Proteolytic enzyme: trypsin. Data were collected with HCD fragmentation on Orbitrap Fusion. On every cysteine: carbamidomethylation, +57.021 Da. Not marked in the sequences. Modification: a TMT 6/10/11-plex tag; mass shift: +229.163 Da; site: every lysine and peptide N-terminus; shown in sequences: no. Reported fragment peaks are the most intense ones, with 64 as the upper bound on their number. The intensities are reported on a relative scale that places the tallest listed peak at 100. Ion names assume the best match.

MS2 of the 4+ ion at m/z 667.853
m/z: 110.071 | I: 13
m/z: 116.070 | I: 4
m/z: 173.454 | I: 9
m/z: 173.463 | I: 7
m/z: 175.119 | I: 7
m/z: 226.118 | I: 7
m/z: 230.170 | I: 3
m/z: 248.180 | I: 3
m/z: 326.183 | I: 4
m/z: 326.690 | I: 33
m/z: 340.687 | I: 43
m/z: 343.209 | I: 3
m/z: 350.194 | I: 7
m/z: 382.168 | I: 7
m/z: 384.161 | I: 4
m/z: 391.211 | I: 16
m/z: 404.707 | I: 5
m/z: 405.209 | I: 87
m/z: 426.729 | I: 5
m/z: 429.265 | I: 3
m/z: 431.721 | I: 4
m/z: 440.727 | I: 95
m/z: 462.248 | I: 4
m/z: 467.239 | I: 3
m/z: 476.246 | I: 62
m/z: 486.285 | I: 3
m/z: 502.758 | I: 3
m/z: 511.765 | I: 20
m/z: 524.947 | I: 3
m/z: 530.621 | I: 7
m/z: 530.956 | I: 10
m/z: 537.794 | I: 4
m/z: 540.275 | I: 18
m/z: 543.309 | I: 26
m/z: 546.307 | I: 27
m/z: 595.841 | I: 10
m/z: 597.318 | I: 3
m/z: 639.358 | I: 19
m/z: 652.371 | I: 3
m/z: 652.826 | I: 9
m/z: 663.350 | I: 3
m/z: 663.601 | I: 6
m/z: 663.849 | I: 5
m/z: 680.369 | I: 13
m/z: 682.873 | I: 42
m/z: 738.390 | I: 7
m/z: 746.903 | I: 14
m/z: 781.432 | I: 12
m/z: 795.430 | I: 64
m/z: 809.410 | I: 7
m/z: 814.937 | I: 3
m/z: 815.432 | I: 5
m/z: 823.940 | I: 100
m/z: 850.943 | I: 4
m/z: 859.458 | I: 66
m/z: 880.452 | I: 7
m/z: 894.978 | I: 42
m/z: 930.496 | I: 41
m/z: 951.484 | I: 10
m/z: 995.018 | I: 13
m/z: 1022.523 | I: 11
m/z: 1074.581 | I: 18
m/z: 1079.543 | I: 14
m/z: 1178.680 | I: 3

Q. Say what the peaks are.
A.
175.119,y1 +R
343.209,y3 +PA
781.432,y8
546.307,y11^2 +PGR
595.841,y12^2 +V
639.358,y13^2 +S
682.873,y14^2 +S
746.903,y15^2 +Q
795.430,y16^2 +P
530.621,y16^3
823.940,y17^2 +G
859.458,y18^2 +A
894.978,y19^2 +A
930.496,y20^2 +A
995.018,y21^2 +E
429.265,b2 +AQ
486.285,b3 +G
543.309,b4 +G
680.369,b5 +H
340.687,b5^2
809.410,b6 +E
405.209,b6^2
880.452,b7 +A
440.727,b7^2
951.484,b8 +A
476.246,b8^2
1022.523,b9 +A
511.765,b9^2
1079.543,b10 +G
540.275,b10^2
652.826,b12^2 +PQ
326.183,y3-17
1074.581,y11-17
537.794,y11-17^2
738.390,y15-17^2
814.937,y17-18^2
815.432,y17-17^2
850.943,y18-17^2
431.721,b7-18^2
467.239,b8-18^2
502.758,b9-18^2
652.371,a5
663.350,precursor-18^4
663.601,precursor-17^4
226.118,internal-PQ
110.071,imm H
230.170,tag ion
530.956,y16^3 13C
663.849,precursor-17^4 13C

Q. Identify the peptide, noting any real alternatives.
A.
- AQGGHEAAAGPQSSVPGRPAQAAPAR (0.99)

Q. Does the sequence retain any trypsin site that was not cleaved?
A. None present.

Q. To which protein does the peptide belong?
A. Uncharacterized protein C1orf202 (C1orf202, A0A1W2PPE3), residues 125 to 150.